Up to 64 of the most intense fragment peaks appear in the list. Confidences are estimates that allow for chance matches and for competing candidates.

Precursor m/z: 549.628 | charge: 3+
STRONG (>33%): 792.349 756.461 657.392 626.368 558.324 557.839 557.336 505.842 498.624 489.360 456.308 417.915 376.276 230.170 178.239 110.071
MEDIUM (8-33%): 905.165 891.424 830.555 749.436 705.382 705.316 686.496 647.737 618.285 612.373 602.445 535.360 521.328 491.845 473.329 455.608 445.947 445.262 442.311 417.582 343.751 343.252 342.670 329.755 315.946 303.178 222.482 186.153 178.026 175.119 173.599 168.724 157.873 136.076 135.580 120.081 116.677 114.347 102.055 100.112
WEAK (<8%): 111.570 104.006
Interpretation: (tmt)-WAAVVVSSGEEQR
ID confidence: confident, 99%
Modified residues: a TMT 6/10/11-plex tag on the N-terminus
Molecular formula: C69[13C]4H116N19[15N]O23
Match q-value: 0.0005
Observed mass: 1645.862 Da
Peak annotations:
imm E: 102.055
y(1): 175.119
intact tag: 230.170
y(2): 303.178
b(3): 558.324
y(5): 618.285
b(4): 657.392
y(6): 705.316
b(5): 756.461
y(7): 792.349
y(8): 891.424

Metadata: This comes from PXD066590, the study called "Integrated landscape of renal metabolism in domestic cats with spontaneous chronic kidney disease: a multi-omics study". Species of origin: Felis catus. Experimental condition: material: kidney medulla. Proteolysis was carried out with trypsin. For these measurements the instrument was Orbitrap Fusion Lumos.